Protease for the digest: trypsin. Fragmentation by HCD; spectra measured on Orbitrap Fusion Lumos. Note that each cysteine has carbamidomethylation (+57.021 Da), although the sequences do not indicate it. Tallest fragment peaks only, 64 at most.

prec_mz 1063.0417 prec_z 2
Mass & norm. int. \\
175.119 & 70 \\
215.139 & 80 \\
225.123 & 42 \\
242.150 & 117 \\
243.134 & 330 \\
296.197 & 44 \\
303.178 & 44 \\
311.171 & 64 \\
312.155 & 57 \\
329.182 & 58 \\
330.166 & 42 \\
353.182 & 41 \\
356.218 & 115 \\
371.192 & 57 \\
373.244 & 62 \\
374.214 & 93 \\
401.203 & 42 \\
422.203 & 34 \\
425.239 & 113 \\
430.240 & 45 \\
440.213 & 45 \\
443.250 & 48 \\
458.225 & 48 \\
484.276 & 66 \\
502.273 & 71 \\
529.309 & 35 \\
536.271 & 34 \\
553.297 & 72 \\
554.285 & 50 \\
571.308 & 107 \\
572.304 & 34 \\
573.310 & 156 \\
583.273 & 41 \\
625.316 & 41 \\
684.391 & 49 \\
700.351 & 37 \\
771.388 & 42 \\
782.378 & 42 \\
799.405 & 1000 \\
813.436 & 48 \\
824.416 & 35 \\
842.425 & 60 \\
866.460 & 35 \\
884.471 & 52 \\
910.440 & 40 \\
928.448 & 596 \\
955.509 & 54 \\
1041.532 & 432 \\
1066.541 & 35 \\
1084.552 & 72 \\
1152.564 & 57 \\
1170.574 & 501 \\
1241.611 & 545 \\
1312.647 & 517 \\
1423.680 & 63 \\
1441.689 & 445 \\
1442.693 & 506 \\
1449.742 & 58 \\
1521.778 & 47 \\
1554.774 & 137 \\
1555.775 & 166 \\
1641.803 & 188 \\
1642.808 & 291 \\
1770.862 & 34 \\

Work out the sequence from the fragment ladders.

Taking the precursor at m/z 1063.0417 with its charge of 2+, we get a neutral mass of 2124.069 Da.

The y series goes from the C-terminus, and its starting value is water plus a proton (19.018):
y1 175.119: +156.101 = R
y2 303.178: +128.059 = Q
y3 374.214: +71.036 = A
y4 502.273: +128.059 = Q
y5 573.310: +71.037 = A
y7 799.405: +226.095 = perhaps E + P (order unknown)
y8 928.448: +129.043 = E
y9 1041.532: +113.084 = L/I
y10 1170.574: +129.042 = E
y11 1241.611: +71.037 = A
y12 1312.647: +71.036 = A
y13 1441.689: +129.042 = E
y14 1554.774: +113.085 = L/I
y15 1641.803: +87.029 = S
From the last y ion to the intact peptide (MH+): 483.27 = an unassigned stretch

b series, N-terminal end first, starting from the mass of a proton (1.007):
b2 243.134: +242.127 = perhaps E + L/I, or K + N (order unknown)
b3 356.218: +113.084 = L/I
b4 484.276: +128.058 = Q
b5 571.308: +87.032 = S
b6 684.391: +113.083 = L/I
b7 813.436: +129.045 = E
b8 884.471: +71.035 = A
b9 955.509: +71.038 = A
b10 1084.552: +129.043 = E

Together the steps give [242.127 Da]LQSLEAAELE[226.095 Da]AQAQR, with each open stretch written as its mass. Mass does not tell L from I, so L stands for either.

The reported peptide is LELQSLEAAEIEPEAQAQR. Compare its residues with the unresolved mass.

LE weighs 242.127, for the gap of 242.127.
PE weighs 226.095, for the gap of 226.095.
Whole peptide: calculated 2124.070 Da, measured 2124.069.

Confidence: 99%
Fragment assignments: 175.12 = y_1, 215.14 = a_2, 225.12 = b_2-H2O, 242.15 = internal-LQ, 243.13 = b_2, 303.18 = y_2, 311.17 = internal-LQS-H2O, 312.16 = internal-SLE-H2O, 329.18 = internal-LQS, 330.17 = internal-SLE, 353.18 = internal-ELQ-H2O, 356.22 = b_3, 371.19 = internal-ELQ, 374.21 = y_3, 401.20 = internal-SLEA, 458.23 = internal-ELQS, 484.28 = b_4, 502.27 = y_4, 553.30 = b_5-H2O, 554.29 = b_5-NH3, 571.31 = b_5, 573.31 = y_5, 684.39 = b_6, 782.38 = y_7-NH3, 799.41 = y_7, 813.44 = b_7, 866.46 = b_8-H2O, 884.47 = b_8, 910.44 = y_8-H2O, 928.45 = y_8, 955.51 = b_9, 1041.53 = y_9, 1066.54 = b_10-H2O, 1084.55 = b_10, 1152.56 = y_10-H2O, 1170.57 = y_10, 1241.61 = y_11, 1312.65 = y_12, 1423.68 = y_13-H2O, 1441.69 = y_13, 1442.69 = y_13+i, 1554.77 = y_14, 1555.78 = y_14+i, 1641.80 = y_15, 1642.81 = y_15+i